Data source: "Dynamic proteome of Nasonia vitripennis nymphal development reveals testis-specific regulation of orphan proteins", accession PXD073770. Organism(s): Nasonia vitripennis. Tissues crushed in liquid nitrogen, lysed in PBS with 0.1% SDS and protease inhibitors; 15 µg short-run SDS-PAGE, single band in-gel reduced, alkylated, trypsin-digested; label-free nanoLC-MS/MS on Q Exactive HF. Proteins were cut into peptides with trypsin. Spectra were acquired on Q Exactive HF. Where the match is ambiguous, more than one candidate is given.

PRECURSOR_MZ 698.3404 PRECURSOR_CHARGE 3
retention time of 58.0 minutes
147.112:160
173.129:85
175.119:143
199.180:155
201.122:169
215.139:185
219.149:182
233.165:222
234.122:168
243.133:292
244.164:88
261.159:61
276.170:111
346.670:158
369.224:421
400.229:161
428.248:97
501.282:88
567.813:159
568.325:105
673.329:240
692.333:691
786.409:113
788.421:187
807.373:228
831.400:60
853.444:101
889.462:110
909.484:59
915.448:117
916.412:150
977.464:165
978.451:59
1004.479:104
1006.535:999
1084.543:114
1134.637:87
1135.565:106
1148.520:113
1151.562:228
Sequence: KC(+57.02)AEAILENSGLDPEQYR (confidence 0.90)
Mods: carbamidomethylation on C2 | Elemental formula: C88H141N25O32S | Theoretical neutral mass: 2091.9895 Da | Precursor error: +4.7 ppm | Explained intensity: 22% | Cleavages seen: 6 of 17 | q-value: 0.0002 | Neutral mass: 2091.999 Da | Residues whose order the peaks leave open: K1-I6, N9-S10, G11-D13, P14-Y17
Annotation:
ion	m/z
y1	175.119
y5^2+	346.670
b6	673.329
y5	692.333
b7	786.409
b8	915.448
y8	977.464